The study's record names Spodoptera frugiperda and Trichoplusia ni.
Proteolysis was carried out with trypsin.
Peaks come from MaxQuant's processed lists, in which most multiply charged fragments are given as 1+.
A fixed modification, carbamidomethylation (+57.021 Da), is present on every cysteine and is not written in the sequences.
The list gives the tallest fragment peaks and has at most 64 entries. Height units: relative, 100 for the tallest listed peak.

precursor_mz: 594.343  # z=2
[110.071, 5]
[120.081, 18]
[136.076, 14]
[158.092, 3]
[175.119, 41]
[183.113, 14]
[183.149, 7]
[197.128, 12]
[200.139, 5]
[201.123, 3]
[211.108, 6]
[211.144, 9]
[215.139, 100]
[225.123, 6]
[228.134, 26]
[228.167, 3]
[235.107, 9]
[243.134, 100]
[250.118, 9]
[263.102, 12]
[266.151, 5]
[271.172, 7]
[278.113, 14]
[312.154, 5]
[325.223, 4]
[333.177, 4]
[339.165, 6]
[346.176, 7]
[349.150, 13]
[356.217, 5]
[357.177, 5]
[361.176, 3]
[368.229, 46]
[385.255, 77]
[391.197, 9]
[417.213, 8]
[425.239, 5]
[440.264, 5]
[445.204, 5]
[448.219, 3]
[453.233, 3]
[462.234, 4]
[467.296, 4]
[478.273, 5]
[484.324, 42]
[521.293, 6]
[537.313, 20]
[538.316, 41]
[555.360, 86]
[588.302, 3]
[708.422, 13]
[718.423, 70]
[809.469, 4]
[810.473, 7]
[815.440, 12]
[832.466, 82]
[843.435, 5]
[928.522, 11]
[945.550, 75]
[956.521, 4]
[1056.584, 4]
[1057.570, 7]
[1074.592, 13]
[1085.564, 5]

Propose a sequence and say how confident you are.
LELNYAVPLR, 99%

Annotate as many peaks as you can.
a2 at 215.139 | b2 at 243.134 | y5 at 555.360 | y7 at 832.466 | y3 at 385.255 | y8 at 945.550 | y6 at 718.423 | y3-NH3 at 368.229 | y4 at 484.324 | y1 at 175.119 | int LN at 228.134 | immonium Y at 136.076 | int NY at 278.113 | y9 at 1074.592 | int NYA at 349.150 | int VP at 197.128 | y7-NH3 at 815.440 | y8-NH3 at 928.522 | int LNY at 391.197 | int NY-CO at 250.118 | int PL at 211.144 | int YA at 235.107 | y9-NH3 at 1057.570 | int PL-CO at 183.149 | int ELN-H2O at 339.165 | b2-H2O at 225.123 | b3 at 356.217 | int ELN at 357.177 | int LN-CO at 200.139 | int LNYA at 462.234 | y4-NH3 at 467.296 | y9-H2O at 1056.584 | b4-NH3 at 453.233 | y1-NH3 at 158.092 | int NYAV at 448.219

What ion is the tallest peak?
Identity of m/z 215.139: a2 - the first 2 residues (LE), charge 1+, minus CO.

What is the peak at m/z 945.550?
The identity of the m/z 945.550 peak is y8: the last 8 residues (LNYAVPLR), charge 1+.